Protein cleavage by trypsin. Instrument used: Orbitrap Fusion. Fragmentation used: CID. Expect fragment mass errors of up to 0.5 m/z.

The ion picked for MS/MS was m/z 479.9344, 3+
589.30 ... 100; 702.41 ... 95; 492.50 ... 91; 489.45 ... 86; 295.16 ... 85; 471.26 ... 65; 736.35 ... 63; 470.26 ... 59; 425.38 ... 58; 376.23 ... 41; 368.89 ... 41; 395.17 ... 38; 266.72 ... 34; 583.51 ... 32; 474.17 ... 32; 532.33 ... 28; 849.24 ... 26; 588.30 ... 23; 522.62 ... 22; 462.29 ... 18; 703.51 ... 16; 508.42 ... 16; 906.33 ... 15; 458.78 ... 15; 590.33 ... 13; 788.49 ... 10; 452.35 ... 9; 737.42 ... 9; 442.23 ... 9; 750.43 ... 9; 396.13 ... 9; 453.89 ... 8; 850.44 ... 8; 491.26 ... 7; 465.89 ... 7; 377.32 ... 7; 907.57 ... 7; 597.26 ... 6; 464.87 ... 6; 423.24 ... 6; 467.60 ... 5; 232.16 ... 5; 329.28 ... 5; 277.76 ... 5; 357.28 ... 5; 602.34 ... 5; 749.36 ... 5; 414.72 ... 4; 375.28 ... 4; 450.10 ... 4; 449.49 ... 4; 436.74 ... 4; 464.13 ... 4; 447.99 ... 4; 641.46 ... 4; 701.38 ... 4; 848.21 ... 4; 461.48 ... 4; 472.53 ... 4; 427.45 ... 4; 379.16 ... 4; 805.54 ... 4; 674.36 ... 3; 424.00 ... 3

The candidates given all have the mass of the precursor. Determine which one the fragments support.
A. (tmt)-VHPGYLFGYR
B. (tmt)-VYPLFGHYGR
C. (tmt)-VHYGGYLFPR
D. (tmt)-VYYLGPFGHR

B, i.e. (tmt)-VYPLFGHYGR. b and y ions that find a matching peak: 4 for A, 16 for B, 8 for C and 4 for D.

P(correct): 99%
Peak identities:
232.16	y2
266.72	y4^2
295.16	y5^2
329.28	b1
368.89	y6^2
395.17	y3
396.13	y3 isotope
425.38	y7^2 or b5^2
453.89	b6^2
492.50	b2
522.62	b7^2
532.33	y4
589.30	y5 or b3
702.41	b4
703.51	b4 isotope
736.35	y6
737.42	y6 isotope
849.24	y7 or b5
906.33	b6